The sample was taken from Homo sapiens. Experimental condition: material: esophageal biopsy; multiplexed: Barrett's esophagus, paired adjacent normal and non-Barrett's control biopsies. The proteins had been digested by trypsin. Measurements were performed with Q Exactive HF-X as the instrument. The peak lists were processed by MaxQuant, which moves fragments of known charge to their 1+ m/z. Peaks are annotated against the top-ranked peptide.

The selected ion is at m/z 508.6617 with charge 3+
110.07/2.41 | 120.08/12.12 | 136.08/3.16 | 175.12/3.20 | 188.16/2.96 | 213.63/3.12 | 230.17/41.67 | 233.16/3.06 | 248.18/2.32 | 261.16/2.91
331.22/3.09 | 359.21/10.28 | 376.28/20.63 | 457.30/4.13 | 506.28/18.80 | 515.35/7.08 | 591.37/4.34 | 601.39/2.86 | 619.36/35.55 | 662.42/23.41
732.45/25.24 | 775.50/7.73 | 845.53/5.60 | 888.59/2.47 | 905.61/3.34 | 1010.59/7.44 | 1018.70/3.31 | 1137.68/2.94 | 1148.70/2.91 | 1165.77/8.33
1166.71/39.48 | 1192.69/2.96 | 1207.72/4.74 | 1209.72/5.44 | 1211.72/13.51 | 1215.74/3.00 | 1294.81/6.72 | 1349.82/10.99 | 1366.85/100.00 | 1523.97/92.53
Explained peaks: 376.28 y1 +K(tmt) | 905.61 y5 | 1018.70 y6 +L | 1165.77 y7 +F | 359.21 b1 +(tmt)-E | 506.28 b2 +F | 619.36 b3 +L | 732.45 b4 +L | 845.53 b5 +I | 1148.70 b7 +FR | 515.35 y2-NH3 | 662.42 y3-NH3 | 775.50 y4-NH3 | 888.59 y5-NH3 | 331.22 a1 | 591.37 a3 | 1523.97 prec | 120.08 imm(F) | 230.17 cleaved tag
Candidate: (tmt)-EFLLIFRK(tmt) (confident, 99%)
Molecular formula: C69[13C]8H124N14[15N]2O15
Calculated mass: 1522.9641 Da
Precursor error: -0.6 ppm
Explained intensity: 59%
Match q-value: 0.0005
Organism: Homo sapiens
Neutral mass: 1522.963 Da